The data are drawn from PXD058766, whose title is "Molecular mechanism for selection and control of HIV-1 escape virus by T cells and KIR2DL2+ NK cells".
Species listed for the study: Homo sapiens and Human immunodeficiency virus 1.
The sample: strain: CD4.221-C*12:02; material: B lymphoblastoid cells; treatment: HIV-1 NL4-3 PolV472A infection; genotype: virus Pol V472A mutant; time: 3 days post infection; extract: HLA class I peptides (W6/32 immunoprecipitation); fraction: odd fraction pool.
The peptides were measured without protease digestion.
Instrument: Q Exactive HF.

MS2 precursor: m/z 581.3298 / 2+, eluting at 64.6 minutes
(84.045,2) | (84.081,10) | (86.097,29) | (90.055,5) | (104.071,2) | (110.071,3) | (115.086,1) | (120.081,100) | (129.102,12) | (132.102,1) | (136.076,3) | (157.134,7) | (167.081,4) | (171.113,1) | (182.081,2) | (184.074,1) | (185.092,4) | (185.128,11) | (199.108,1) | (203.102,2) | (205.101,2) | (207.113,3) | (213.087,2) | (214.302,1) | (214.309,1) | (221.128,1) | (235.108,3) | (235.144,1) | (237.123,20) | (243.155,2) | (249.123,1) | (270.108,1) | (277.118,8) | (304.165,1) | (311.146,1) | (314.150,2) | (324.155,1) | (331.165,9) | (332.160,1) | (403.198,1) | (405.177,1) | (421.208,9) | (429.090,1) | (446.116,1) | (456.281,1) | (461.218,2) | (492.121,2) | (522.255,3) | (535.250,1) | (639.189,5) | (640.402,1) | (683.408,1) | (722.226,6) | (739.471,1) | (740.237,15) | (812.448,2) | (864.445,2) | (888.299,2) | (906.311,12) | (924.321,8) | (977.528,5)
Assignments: 522.255: y4 | 864.445: y7 +DKV | 977.528: y8 +I | 185.128: b2 +IA | 640.402: b6 | 739.471: b7 +V | 277.118: y2-18 | 405.177: y3-18 | 157.134: a2 | 456.281: IDKV internal | 84.045: immonium E-18 | 84.081: immonium K-17 | 86.097: immonium L/I | 120.081: immonium F
Shortlist:
1. IAIDKVVQEF 90%
Monoisotopic mass: 1160.6441 Da | Mass error: +0.8 ppm | Matched intensity: 52% | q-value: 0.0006 | Protein: Terminal uridylyltransferase 7 (TUT7, Q5VYS8) | Precursor neutral mass: 1160.645 Da | Order not shown by the fragments: I1-A2, D4-V6, Q8-F10